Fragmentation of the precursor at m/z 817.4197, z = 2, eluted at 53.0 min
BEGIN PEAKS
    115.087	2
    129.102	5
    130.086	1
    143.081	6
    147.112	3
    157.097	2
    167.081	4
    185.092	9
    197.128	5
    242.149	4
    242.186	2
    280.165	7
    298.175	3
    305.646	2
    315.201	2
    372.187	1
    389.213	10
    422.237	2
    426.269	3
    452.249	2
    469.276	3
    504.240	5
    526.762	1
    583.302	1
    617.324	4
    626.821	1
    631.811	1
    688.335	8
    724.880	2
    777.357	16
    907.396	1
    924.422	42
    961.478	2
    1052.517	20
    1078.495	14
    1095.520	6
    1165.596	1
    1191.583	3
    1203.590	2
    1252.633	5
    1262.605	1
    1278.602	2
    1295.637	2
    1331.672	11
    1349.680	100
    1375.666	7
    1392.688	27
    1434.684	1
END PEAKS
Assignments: -
Proposed sequence: unassigned

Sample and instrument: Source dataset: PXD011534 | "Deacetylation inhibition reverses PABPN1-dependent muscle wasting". Sampled organism(s): Mus musculus. Proteolysis: trypsin. Recorded on Q Exactive.